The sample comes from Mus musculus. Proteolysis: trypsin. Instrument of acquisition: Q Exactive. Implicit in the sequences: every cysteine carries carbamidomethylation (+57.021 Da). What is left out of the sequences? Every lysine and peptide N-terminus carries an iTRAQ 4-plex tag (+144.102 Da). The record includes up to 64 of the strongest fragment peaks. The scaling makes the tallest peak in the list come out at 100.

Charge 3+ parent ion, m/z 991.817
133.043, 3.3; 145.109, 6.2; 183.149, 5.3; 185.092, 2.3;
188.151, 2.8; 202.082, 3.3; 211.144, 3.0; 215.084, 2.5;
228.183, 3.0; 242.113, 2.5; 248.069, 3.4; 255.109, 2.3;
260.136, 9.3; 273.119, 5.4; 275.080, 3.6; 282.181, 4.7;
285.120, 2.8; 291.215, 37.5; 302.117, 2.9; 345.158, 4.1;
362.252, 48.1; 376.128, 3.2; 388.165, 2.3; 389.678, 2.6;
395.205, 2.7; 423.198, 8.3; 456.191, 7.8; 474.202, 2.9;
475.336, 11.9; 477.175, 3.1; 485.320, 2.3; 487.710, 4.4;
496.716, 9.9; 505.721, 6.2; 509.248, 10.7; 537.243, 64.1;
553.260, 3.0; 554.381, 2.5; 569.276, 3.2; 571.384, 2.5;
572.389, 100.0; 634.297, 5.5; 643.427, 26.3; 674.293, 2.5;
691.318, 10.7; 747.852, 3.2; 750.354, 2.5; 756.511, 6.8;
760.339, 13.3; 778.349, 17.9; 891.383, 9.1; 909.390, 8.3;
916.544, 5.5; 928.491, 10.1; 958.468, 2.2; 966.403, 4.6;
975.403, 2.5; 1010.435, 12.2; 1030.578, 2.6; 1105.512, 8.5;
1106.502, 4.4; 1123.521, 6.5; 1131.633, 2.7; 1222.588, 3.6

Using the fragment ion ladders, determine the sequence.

The precursor at m/z 991.817 with charge 3+ has a neutral mass of 2972.429 Da.

Starting from water plus a proton (19.018), the y series reads from the C-terminus:
y1 291.215: +272.197 = K(+144.10)
y2 362.252: +71.037 = A
y3 475.336: +113.084 = L/I
y4 572.389: +97.053 = P
y5 643.427: +71.038 = A
y6 756.511: +113.084 = L/I
y7 916.544: +160.033 = C(+57.02)
y8 1030.578: +114.034 = N
y9 1131.633: +101.055 = T
From: last y ion; to: whole peptide (MH+); difference: 1841.80 = a gap that this step does not resolve

From the N-terminus, the b series, with one proton (1.007) as its origin:
b1 260.136: +259.129 = D with the terminal +144.10
b2 423.198: +163.062 = Y
b3 537.243: +114.045 = N
b4 634.297: +97.054 = P
b5 691.318: +57.021 = G
b6 778.349: +87.031 = S
b7 909.390: +131.041 = M
b8 1010.435: +101.045 = T
b9 1123.521: +113.086 = L/I
b10 1222.588: +99.067 = V

Joining the ladders at b 1222.588 and y 1131.633: 620.22 = a gap that this step does not resolve

Result: DYNPGSMTLV[620.22 Da]TNCLAPLAK, incomplete where a mass is shown. Read L as L or I.

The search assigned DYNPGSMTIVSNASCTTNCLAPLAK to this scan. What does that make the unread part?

620.22 Da is SNASC(cam)T, whose residues add up to 620.222.
The whole peptide comes to 2972.429 Da, against 2972.429 measured.

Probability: 99%
Peak labels: 133.043 = Imm-C(cam), 145.109 = intact tag, 183.149 = int PL-CO, 202.082 = int SN, 211.144 = int PL, 242.113 = int PGS, 248.069 = int SC, 255.109 = int SNA-H2O, 260.136 = b1, 273.119 = int SNA, 275.080 = int NC, 282.181 = int LAP, 291.215 = y1, 345.158 = int CLA, 362.252 = y2, 376.128 = int TNC, 388.165 = int NCL, 395.205 = a2, 423.198 = b2, 474.202 = int PGSMT, 475.336 = y3, 477.175 = int CTTN, 509.248 = a3, 537.243 = b3, 554.381 = y4-H2O, 572.389 = y4, 634.297 = b4, 643.427 = y5, 674.293 = b5-NH3, 691.318 = b5, 750.354 = a6, 756.511 = y6, 760.339 = b6-H2O, 778.349 = b6, 891.383 = b7-H2O, 909.390 = b7, 916.544 = y7, 1010.435 = b8, 1030.578 = y8, 1105.512 = b9-H2O, 1106.502 = b9-NH3, 1123.521 = b9, 1131.633 = y9, 1222.588 = b10